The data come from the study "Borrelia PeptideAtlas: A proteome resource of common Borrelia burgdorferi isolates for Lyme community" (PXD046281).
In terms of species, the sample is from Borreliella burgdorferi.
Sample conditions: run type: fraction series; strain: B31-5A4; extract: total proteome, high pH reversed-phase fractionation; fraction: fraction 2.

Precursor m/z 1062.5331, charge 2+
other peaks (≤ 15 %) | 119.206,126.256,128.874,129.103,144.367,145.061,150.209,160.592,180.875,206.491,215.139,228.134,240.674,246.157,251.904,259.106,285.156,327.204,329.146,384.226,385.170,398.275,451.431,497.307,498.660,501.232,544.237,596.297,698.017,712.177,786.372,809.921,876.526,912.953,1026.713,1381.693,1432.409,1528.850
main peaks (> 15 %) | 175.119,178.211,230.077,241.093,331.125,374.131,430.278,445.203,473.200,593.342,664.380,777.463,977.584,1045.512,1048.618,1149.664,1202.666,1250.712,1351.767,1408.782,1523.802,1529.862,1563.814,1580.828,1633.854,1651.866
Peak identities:
175.119,y1 +R
246.157,y2 +A
430.278,y4 +AI
593.342,y5 +Y
664.380,y6 +A
777.463,y7 +L
876.526,y8 +V
977.584,y9 +T
1048.618,y10 +A
1149.664,y11 +T
1250.712,y12 +T
1351.767,y13 +T
1408.782,y14 +G
1523.802,y15 +D
1580.828,y16 +G
1651.866,y17 +A
1563.814,y16-17
1633.854,y17-18
228.134,internal-VAG
230.077,internal-GDG
331.125,internal-GDGT
Ranked matches:
  (ac)-TN(deam)DVAGDGTTTATVLAYAIAR (confidence 90%)
Molecular formula: C90H146N24O35
Calculated monoisotopic mass: 2123.0382 Da
Backbone bonds with an ion: 16 of 20
Stretches of unproven order: T1-V4, A18-I19